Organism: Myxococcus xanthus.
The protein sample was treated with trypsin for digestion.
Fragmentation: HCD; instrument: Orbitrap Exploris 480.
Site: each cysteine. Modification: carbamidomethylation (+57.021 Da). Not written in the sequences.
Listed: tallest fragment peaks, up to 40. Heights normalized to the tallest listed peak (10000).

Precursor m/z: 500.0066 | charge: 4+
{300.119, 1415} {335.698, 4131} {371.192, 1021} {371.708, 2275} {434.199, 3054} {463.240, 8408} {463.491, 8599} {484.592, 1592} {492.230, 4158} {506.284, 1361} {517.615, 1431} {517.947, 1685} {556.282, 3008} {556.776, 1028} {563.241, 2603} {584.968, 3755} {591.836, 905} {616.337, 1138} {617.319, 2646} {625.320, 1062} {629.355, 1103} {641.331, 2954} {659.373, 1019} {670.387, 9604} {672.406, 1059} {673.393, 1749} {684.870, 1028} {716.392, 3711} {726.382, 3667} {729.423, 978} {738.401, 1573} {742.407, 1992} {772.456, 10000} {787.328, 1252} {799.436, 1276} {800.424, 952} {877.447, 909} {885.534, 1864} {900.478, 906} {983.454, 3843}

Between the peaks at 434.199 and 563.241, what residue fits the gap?
With a residue mass of 129.043, glutamate (E) matches the gap of 129.042.

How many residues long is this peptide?
Its length is 19 residues.

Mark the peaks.
y4 (434.199); y5 +E (563.241); y7 +SH (787.328); y9 +PV (983.454); y9++ (492.230); y10++ +K (556.282); y10+++ (371.192); y12++ +GI (641.331); y14++ +GL (726.382); y14+++ (484.592); y15+++ +V (517.615); y17+++ +SD (584.968); y18+++ +P (617.319); y18++++ (463.240); PSD internal (300.119); y18++++ iso1 (463.491); y15+++ iso1 (517.947)

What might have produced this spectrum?
- FPSDVGLGIKPVSHEGSDR (99%)